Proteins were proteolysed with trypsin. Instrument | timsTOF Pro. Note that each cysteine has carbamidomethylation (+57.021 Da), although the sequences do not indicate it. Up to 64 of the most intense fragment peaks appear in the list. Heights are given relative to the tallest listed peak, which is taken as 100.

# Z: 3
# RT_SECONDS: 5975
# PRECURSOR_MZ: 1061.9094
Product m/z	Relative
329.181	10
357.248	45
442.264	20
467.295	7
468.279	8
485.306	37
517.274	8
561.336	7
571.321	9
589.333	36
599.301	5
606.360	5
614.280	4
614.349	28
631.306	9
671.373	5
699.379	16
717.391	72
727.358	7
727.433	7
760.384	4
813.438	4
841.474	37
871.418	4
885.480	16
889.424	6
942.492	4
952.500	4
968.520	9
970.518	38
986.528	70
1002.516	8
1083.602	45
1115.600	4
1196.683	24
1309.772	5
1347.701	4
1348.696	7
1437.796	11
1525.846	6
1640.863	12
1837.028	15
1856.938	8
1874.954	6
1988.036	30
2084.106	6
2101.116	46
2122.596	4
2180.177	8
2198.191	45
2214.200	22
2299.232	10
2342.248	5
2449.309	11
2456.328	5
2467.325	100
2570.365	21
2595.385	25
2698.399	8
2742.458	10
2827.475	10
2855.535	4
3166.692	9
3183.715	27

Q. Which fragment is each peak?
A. 357.248: y3 | 485.306: y4 | 614.349: y5 | 727.433: y6 | 841.474: y7 | 970.518: y8 | 1196.683: y10 | 1309.772: y11 | 1525.846: y13 | 1837.028: y16 | 2198.191: y19 | 2299.232: y20 | 2467.325: y22 | 2595.385: y23 | 2742.458: y24 | 2855.535: y25 | 329.181: b3 | 442.264: b4 | 589.333: b5 | 717.391: b6 | 885.480: b8 | 986.528: b9 | 1347.701: b12 | 1874.954: b17 | 1988.036: b18 | 2101.116: b19 | 2214.200: b20 | 2570.365: b23 | 2827.475: b25 | 467.295: y4-H2O | 468.279: y4-NH3 | 952.500: y8-H2O | 2180.177: y19-H2O | 2449.309: y22-H2O | 571.321: b5-H2O | 699.379: b6-H2O | 968.520: b9-H2O | 1640.863: b15-H2O | 1856.938: b17-H2O | 2084.106: b19-NH3 | 561.336: a5 | 3183.715: precursor | 517.274: internal QLFQ | 631.306: internal PATPYT

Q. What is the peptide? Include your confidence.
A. TVQLFQPATPYTPTLSELIIENIEQPLK
Confidence in the match: almost certain

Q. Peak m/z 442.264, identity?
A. The peak at m/z 442.264 belongs to b4, i.e. the first 4 residues (TVQL), charge 1+.

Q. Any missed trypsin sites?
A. Count: 0.